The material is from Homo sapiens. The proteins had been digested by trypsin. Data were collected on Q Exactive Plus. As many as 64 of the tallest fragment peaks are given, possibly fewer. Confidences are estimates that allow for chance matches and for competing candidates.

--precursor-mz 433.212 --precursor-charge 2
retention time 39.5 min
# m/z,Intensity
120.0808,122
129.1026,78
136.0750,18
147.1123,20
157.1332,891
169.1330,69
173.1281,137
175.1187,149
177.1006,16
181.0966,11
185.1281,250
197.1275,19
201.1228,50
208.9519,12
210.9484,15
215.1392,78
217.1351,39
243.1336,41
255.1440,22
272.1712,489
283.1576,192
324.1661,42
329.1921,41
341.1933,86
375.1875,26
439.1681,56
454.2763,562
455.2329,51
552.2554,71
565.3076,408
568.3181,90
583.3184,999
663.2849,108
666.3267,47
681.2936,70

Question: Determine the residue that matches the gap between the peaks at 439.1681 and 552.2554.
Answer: The distance between the peaks is 113.0873, which fits the residue mass of leucine or isoleucine (L/I), 113.0841.

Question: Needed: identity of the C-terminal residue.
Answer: Arginine (R).

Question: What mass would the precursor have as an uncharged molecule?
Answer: Subtract 1.00728 from the m/z and multiply the result by 2: 864.409 Da.

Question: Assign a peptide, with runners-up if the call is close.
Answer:
1) ALEIS[+79.9663]PR [99%]

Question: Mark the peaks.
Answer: 157.1332 [a2], 175.1187 [y1], 185.1281 [b2], 215.1392 [internal-LE-28], 243.1336 [internal-LE], 255.1440 [y2-17], 272.1712 [y2], 341.1933 [y3-98], 439.1681 [y3], 454.2763 [y4-98], 552.2554 [y4], 583.3184 [y5-98], 663.2849 [y5-18], 681.2936 [y5]

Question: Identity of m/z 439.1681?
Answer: The identity of the m/z 439.1681 peak is y3: the last 3 residues (SPR), charge 1+.

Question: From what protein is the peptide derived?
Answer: Structure-specific endonuclease subunit SLX4 (SLX4, Q8IY92), residues 1181 to 1187.